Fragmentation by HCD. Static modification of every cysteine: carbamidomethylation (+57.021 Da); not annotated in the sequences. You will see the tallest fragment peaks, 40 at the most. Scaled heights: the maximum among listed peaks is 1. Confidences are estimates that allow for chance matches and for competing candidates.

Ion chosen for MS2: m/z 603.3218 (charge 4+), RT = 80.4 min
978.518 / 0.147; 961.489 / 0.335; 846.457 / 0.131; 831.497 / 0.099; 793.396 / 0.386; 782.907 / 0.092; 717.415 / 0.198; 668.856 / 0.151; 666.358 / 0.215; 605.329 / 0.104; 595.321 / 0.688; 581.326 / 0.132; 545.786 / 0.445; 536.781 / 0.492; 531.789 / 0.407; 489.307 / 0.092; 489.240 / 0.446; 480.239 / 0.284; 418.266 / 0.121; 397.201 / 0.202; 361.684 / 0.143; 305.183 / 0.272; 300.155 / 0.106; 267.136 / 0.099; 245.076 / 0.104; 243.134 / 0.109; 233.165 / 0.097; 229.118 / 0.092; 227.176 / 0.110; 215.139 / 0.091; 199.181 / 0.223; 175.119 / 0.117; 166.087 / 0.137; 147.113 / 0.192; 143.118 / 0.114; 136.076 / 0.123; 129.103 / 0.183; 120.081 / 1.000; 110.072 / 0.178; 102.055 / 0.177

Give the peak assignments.
120.08  immonium F
595.32  b11++
536.78  b10-H2O++
489.24  b9++
545.79  b10++
793.40  b7+
961.49  y9+
480.24  b9-H2O++
305.18  y3+
397.20  b7++
717.42  y7+
147.11  y1+
129.10  y1-H2O+
110.07  immonium H
102.06  immonium E
668.86  b12++
361.68  b6++
846.46  y8+
418.27  y4+
243.13  int EI
300.16  int VAE
245.08  int DE
782.91  b14++
489.31  y5+
229.12  int ID
215.14  int EI-CO

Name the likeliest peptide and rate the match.
RVAEEHAPSIVFIDEIDAIGTK [high]

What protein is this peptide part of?
26S proteasome regulatory subunit 4 (PSMC1, P62191), residues 272 to 293.